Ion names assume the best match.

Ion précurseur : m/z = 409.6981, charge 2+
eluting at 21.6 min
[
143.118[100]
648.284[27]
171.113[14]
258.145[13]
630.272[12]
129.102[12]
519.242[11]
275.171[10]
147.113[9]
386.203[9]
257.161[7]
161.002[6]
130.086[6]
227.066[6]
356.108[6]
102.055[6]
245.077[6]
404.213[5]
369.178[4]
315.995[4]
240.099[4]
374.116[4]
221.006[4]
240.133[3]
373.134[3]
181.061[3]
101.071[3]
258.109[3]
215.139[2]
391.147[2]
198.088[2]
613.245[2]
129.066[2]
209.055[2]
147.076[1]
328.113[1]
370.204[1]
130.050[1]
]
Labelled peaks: y1 at 147.11 | y2 at 275.17 | y3 at 404.21 | y4 at 519.24 | y5 at 648.28 | b2 at 171.11 | y1-H2O at 129.10 | y1-NH3 at 130.09 | y2-H2O at 257.16 | y2-NH3 at 258.15 | y3-H2O at 386.20 | y5-H2O at 630.27 | a2 at 143.12 | internal ED-H2O at 227.07 | internal EQ-H2O at 240.10 | internal ED at 245.08 | internal EQ at 258.11 | internal EDE-H2O at 356.11 | internal DEQ at 373.13 | internal EDE at 374.12 | immonium Q at 101.07 | immonium E at 102.06
Ranking: {"GLEDEQK": "firm, 99%"}
Modifications: none | Elemental formula: C33H55N9O15 | Calculated mass: 817.3818 Da | Mass error: -0.1 ppm | Intensity explained: 87% | Order taken from the database: G1-L2

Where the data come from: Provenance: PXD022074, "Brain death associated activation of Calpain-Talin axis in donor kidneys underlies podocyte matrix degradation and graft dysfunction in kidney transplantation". The origin of the sample is Homo sapiens. Recorded for this sample: run type: fraction series; material: kidney cortex biopsy, pooled; fraction: gel slice 23. Digestion of the proteins employed trypsin. Instrument: Q Exactive HF.